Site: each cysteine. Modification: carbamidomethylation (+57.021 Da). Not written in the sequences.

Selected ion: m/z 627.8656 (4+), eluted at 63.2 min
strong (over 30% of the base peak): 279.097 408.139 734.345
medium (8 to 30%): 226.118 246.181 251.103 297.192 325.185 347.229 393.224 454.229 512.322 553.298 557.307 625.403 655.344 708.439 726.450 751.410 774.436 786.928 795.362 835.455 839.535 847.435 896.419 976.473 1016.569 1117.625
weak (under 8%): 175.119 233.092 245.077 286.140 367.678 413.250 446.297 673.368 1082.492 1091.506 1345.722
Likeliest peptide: IGNKVITLPAGVEVTNKDNVVTVK
Estimated probability: 0.99
Formula: C111H194N30O35
Matched intensity: 47%
Backbone bonds with an ion: 14 of 23
Neutral mass: 2507.433 Da
Labelled peaks: 226.118 PAG internal, 246.181 y2+, 286.140 GVE internal, 325.185 PAGV internal, 347.229 y3+, 413.250 b4+, 446.297 y4+, 454.229 PAGVE internal, 512.322 b5+, 553.298 PAGVEV internal, 557.307 y16+++, 625.403 b6+, 673.368 y12++, 708.439 b7-H2O+, 726.450 b7+, 751.410 y14++, 774.436 y7+, 786.928 y15++, 835.455 y16++, 839.535 b8+, 1016.569 y9+, 1117.625 y10+, 1345.722 y12+
Further peaks fit a co-eluting peptide: YDELPEDAFR (2+), giving 175.119 y1+, 279.097 b2+, 393.224 y3+, 408.139 b3+, 734.345 y6+, 847.435 y7+, 976.473 y8+, 1091.506 y9+

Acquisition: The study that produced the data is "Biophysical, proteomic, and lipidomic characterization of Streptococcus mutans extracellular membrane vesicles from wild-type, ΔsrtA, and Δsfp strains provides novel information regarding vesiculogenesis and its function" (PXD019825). The biological source of the sample is Streptococcus mutans serotype C. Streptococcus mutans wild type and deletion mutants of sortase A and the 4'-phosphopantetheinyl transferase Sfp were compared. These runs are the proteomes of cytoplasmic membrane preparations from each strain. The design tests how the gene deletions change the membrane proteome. Recorded for this sample: material: cytoplasmic membrane; medium: Terleckyj defined medium; genotype: srtA deletion. Protein digestion was performed with trypsin. Instrument = Q Exactive HF.